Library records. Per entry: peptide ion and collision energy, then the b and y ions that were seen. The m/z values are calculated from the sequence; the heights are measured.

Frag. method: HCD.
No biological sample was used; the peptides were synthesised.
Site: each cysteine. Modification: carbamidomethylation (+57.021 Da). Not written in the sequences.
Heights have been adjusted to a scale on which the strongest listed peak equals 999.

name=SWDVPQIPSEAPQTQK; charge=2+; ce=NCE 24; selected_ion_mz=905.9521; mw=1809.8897
mass/charge | Int. | Annotation
274.1186 | 103 | b2
275.1714 | 10 | y2
376.2191 | 20 | y3
389.1456 | 584 | b3
488.2140 | 283 | b4
504.2776 | 3 | y4
549.7931 | 9 | y10(2+)
585.2667 | 21 | b5
601.3304 | 133 | y5
662.3488 | 999 | y12(2+)
672.3675 | 59 | y6
711.8830 | 98 | y13(2+)
713.3253 | 39 | b6
769.3965 | 12 | y14(2+)
801.4101 | 9 | y7
826.4094 | 269 | b7
888.4421 | 25 | y8
985.4949 | 943 | y9
1098.5790 | 95 | y10
1139.5367 | 21 | b10
1210.5739 | 29 | b11
1226.6376 | 31 | y11
1323.6903 | 663 | y12
1422.7587 | 5 | y13
1537.7856 | 11 | y14

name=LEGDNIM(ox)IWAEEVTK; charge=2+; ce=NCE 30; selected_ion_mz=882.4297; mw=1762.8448
mass/charge | Int. | Annotation
147.1128 | 140 | y1
243.1339 | 339 | b2
248.1605 | 326 | y2
300.1554 | 86 | b3
347.2289 | 197 | y3
415.1823 | 160 | b4
476.2715 | 228 | y4
529.2253 | 202 | b5
605.3141 | 209 | y5
618.3207 | 20 | y10(2+)
642.3093 | 190 | b6
676.3512 | 612 | y6
761.3663 | 32 | y13(2+)
789.3447 | 107 | b7
862.4305 | 999 | y7
902.4288 | 33 | b8
975.5146 | 580 | y8
1088.5081 | 25 | b9
1122.5499 | 908 | y9
1159.5452 | 23 | b10
1235.6340 | 173 | y10
1349.6770 | 106 | y11
1464.7039 | 32 | y12
1521.7253 | 181 | y13

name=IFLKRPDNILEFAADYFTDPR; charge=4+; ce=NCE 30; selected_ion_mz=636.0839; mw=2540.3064
mass/charge | Int. | Annotation
175.1190 | 45 | y1
244.6268 | 16 | y4(2+)
261.1598 | 31 | b2
272.1717 | 999 | y2
318.1610 | 27 | y5(2+)
387.1987 | 44 | y3
488.2463 | 196 | y4
549.3269 | 15 | b9(2+)
635.3148 | 223 | y5
636.3402 | 390 | b16(3+)
670.3903 | 78 | b11(2+)
743.9245 | 109 | b12(2+)
779.4431 | 106 | b13(2+)
798.3781 | 58 | y6
814.9616 | 41 | b14(2+)
872.4750 | 403 | b15(2+)
913.4050 | 36 | y7
954.0067 | 26 | b16(2+)

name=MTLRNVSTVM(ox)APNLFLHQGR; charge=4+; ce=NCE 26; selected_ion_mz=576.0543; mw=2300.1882
mass/charge | Int. | Annotation
175.1190 | 43 | y1
232.1404 | 44 | y2
233.0954 | 38 | b2
358.1996 | 68 | b6(2+)
360.1990 | 75 | y3
361.2016 | 97 | y9(3+)
401.7156 | 42 | b7(2+)
433.8924 | 43 | y11(3+)
452.2395 | 56 | b8(2+)
466.9152 | 105 | y12(3+)
492.7723 | 137 | y8(2+)
497.2579 | 150 | y4
502.2806 | 86 | b4
541.2987 | 820 | y9(2+)
576.8173 | 771 | y10(2+)
610.3420 | 134 | y5
610.8099 | 32 | b11(2+)
616.3235 | 78 | b5
650.3350 | 999 | y11(2+)
652.6793 | 25 | y17(3+)
690.3740 | 128 | y18(3+)
699.8692 | 220 | y12(2+)
715.3920 | 361 | b6
724.0565 | 134 | y19(3+)
750.3930 | 180 | y13(2+)
757.4104 | 150 | y6
793.9090 | 85 | y14(2+)
802.4240 | 96 | b7
870.4944 | 38 | y7
903.4717 | 320 | b8
984.5374 | 39 | y8
1002.5401 | 82 | b9
1081.5901 | 167 | y9
1152.6272 | 29 | y10